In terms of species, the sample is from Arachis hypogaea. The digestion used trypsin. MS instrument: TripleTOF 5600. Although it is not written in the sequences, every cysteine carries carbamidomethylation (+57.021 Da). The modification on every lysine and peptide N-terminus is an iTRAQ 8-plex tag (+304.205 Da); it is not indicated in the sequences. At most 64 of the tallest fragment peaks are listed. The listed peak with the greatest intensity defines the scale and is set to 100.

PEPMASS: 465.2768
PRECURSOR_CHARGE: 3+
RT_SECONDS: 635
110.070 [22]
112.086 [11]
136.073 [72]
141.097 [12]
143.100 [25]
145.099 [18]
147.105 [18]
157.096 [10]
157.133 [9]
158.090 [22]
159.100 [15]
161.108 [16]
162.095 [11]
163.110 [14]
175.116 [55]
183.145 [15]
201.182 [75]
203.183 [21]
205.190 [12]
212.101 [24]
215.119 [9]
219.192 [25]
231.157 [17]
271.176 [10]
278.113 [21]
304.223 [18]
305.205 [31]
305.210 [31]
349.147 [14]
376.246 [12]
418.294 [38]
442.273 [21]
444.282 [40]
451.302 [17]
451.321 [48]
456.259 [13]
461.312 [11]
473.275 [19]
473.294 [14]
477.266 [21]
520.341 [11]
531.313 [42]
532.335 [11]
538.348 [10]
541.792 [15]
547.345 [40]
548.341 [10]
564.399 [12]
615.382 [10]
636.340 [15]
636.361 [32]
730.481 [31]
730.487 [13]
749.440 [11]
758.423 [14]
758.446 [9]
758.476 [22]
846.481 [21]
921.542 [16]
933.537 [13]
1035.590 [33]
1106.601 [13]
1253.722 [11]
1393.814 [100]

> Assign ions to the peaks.
immonium R-NH3	112.09
immonium Y	136.07
y1-NH3	158.09
y1	175.12
b1²⁺	231.16
y2-NH3	271.18
cleaved tag	305.21
internal YNA	349.15
y4-NH3	456.26
b1	461.31
y4	473.28
a2	520.34
b2-NH3	531.31
b2	548.34
y5	636.34
a4	730.48
y6	749.44
b4	758.48
y7	846.48
b5	921.54
b6	1035.59
b7	1106.60
prec	1393.81

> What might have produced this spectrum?
RSPLYNALR
Assignment confidence: 99%

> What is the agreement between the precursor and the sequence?
A theoretical m/z of 465.2788 puts the error at -4.2 ppm.